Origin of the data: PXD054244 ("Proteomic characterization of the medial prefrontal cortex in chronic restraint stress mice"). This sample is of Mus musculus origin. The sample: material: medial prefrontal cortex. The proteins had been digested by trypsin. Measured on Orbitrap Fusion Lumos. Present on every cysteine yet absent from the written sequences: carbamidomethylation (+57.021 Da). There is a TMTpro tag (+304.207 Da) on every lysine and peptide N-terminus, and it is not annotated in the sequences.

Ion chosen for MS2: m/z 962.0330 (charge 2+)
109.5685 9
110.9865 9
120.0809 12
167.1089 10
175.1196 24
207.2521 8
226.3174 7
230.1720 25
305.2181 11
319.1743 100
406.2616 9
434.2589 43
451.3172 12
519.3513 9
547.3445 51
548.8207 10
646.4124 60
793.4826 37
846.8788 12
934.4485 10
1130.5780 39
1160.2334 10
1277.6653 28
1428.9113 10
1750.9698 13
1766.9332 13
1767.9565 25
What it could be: {"ELVFPVQSATLDGSR": 0.99}
Modified residues: only the fixed ones | Calculated monoisotopic mass: 1922.0434 Da | Intensity explained: 70% | Backbone bonds with an ion: 6 of 14 | Residues the ladder does not order: P5-D12, G13-S14
Interpreted peaks:
109.5685 9 unknown
110.9865 9 unknown
120.0809 12 Imm-F
167.1089 10 unknown
175.1196 24 y1
207.2521 8 unknown
226.3174 7 unknown
230.1720 25 unknown
305.2181 11 cleaved tag
319.1743 100 y3
406.2616 9 a1
434.2589 43 b1
451.3172 12 unknown
519.3513 9 a2
547.3445 51 b2
548.8207 10 unknown
646.4124 60 b3
793.4826 37 b4
846.8788 12 unknown
934.4485 10 unknown
1130.5780 39 y11
1160.2334 10 unknown
1277.6653 28 y12
1428.9113 10 unknown
1750.9698 13 unknown
1766.9332 13 unknown
1767.9565 25 unknown